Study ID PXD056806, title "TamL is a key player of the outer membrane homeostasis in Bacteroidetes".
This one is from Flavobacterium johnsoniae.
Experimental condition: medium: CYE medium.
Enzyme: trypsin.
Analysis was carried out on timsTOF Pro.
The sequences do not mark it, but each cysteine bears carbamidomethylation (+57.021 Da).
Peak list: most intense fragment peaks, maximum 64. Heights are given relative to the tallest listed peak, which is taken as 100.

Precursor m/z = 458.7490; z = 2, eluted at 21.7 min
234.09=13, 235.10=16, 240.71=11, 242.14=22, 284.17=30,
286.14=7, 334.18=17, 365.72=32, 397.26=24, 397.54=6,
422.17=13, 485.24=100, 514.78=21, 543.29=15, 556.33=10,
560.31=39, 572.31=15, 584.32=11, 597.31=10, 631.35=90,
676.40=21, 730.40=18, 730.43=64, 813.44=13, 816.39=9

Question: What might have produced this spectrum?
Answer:
- DAVAYLHK - 99%

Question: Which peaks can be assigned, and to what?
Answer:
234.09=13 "none", 235.10=16 "int(AY)", 240.71=11 "none", 242.14=22 "none", 284.17=30 "y(2)",
286.14=7 "b(3)", 334.18=17 "int(VAY)", 365.72=32 "y(6)^2", 397.26=24 "y(3)", 397.54=6 "none",
422.17=13 "none", 485.24=100 "int(AYLH)", 514.78=21 "none", 543.29=15 "y(4)-NH3", 556.33=10 "none",
560.31=39 "y(4)", 572.31=15 "none", 584.32=11 "none", 597.31=10 "none", 631.35=90 "y(5)",
676.40=21 "none", 730.40=18 "none", 730.43=64 "y(6)", 813.44=13 "none", 816.39=9 "none"

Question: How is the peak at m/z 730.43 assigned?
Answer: You are looking at y(6) at m/z 730.43, which corresponds to the last 6 residues (VAYLHK), charge 1+.

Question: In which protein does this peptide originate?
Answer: NADP-dependent malic enzyme (BKM63_09250, A0A1J7C814), residues 647 to 654.